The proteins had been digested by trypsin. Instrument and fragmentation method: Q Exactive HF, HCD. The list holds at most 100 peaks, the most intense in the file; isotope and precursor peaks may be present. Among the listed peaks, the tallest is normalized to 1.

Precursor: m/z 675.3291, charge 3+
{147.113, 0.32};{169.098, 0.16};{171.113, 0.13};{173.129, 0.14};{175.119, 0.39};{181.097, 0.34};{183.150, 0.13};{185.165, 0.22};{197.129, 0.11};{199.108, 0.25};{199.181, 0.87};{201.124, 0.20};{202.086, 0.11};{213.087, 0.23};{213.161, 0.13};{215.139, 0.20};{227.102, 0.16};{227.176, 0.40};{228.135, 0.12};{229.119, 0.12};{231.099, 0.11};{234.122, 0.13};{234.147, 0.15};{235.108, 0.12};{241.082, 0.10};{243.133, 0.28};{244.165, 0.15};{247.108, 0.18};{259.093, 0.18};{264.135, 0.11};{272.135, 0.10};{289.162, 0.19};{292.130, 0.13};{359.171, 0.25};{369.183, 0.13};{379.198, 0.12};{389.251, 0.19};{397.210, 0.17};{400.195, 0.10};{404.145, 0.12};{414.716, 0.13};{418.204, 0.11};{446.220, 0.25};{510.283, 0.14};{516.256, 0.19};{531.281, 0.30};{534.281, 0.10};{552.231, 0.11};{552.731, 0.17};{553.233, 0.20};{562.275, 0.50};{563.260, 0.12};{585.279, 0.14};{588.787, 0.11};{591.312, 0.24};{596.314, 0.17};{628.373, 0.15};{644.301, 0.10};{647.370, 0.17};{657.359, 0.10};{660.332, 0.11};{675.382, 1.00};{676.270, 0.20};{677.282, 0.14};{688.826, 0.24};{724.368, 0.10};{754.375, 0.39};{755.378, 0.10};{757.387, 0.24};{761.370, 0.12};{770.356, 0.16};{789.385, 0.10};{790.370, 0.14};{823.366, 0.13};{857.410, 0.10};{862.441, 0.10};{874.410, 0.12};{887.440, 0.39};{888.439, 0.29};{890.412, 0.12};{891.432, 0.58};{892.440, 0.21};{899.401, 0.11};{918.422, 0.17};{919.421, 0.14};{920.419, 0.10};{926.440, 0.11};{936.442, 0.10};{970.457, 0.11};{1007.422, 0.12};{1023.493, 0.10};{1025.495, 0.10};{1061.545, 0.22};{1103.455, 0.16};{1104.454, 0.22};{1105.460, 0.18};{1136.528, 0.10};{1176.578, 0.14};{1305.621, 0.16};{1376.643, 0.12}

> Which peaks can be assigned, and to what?
175.119  y(1) +R
389.251  y(3) +TI
591.312  y(5) +SD
754.375  y(6) +Y
891.432  y(7) +H
446.220  y(7) 2+
1061.545  y(9) +GI
1176.578  y(10) +D
588.787  y(10) 2+
1305.621  y(11) +E
1376.643  y(12) +A
688.826  y(12) 2+
770.356  y(13) 2+ +Y
899.401  y(15) 2+ +EE
227.176  b(2) +LL
874.410  y(7)-NH3
644.301  y(11)-H2O 2+
199.181  a(2)
755.378  y(6) 13C
892.440  y(7) 13C

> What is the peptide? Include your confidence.
LLEEYAEDGIHYSDTIR, very high, 99%